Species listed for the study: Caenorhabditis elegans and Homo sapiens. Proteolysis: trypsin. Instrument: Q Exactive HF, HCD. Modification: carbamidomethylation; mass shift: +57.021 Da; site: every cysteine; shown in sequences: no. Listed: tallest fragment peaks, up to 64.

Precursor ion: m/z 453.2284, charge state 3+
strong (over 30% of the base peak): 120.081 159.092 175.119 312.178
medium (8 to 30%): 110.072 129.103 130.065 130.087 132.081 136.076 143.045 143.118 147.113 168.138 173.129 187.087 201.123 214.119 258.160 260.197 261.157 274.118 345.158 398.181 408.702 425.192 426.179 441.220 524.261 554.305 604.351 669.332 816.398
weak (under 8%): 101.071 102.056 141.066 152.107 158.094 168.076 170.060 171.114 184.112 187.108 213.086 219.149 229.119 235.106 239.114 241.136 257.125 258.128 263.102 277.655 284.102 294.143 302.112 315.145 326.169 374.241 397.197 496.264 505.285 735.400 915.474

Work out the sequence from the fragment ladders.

The precursor ion (m/z 453.2284, charge 3+) has a neutral mass of 1356.663 Da.

Beginning at water plus a proton (19.018), read the y ions from the C-terminus:
y1 175.119: +156.101 = R
y2 312.178: +137.059 = H
y3 441.220: +129.042 = E
y4 554.305: +113.085 = L/I
y5 669.332: +115.027 = D
y6 816.398: +147.066 = F
y7 915.474: +99.076 = V
From the final y ion to the whole peptide (MH+): 442.20 = residues left unassigned

Sequence with mass gaps: [442.20]VFDLEHR. L is written for L/I.

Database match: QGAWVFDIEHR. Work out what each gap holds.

442.20: QGAW, 442.196 by calculation
Peptide mass: 1356.657 Da (calculated).

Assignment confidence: 99%
Labelled peaks:
m/z 175.119: y(1) +R
m/z 312.178: y(2) +H
m/z 441.220: y(3) +E
m/z 554.305: y(4) +I
m/z 277.655: y(4)^2
m/z 669.332: y(5) +D
m/z 816.398: y(6) +F
m/z 408.702: y(6)^2
m/z 915.474: y(7) +V
m/z 257.125: b(3) +QGA
m/z 168.076: b(2)-18
m/z 239.114: b(3)-18
m/z 425.192: b(4)-18
m/z 426.179: b(4)-17
m/z 524.261: b(5)-18
m/z 101.071: a(1)
m/z 158.094: a(2)
m/z 201.123: DI-28 internal
m/z 229.119: DI internal
m/z 235.106: FD-28 internal
m/z 263.102: FD internal
m/z 315.145: GAW internal
m/z 102.056: immonium E
m/z 110.072: immonium H
m/z 120.081: immonium F
m/z 159.092: immonium W